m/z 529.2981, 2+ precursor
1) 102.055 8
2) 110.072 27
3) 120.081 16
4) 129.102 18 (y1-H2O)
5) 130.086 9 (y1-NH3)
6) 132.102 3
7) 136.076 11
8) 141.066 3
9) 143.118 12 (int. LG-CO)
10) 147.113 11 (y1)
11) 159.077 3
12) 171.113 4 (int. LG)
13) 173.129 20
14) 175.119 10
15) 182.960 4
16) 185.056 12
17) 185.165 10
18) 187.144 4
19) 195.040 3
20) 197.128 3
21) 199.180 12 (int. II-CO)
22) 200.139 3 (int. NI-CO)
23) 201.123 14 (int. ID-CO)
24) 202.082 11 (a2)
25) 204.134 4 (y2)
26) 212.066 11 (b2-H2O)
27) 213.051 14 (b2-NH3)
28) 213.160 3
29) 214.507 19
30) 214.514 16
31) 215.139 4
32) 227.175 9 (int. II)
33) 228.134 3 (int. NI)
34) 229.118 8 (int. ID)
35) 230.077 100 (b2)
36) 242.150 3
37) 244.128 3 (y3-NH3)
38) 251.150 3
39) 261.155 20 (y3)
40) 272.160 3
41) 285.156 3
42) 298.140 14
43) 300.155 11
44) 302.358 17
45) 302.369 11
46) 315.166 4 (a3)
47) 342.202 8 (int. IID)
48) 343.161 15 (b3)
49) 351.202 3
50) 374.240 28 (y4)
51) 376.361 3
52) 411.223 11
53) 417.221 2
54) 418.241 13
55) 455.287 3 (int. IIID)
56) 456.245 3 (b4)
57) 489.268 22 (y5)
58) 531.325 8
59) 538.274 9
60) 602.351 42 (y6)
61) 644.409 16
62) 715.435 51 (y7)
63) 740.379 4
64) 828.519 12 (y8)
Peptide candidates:
1. DNIIIDLGGK (prob. 0.99)
Chemical formula: C46H80N12O16
Calculated monoisotopic mass: 1056.5815 Da
Error: +0.1 ppm
Explained intensity: 59%
Bond coverage: 8 of 9
Source protein: Transcription termination/antitermination protein NusA (nusA, Q5ZRV3)
Location: 150-159
Species: Legionella pneumophila
Observed mass: 1056.582 Da
Order not fixed by the main ion series: D1-N2

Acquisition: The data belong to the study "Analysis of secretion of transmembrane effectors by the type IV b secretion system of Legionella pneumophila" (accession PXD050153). Organism: Legionella pneumophila. Enzyme used for proteolysis: trypsin. Recorded with HCD fragmentation (instrument: Q Exactive).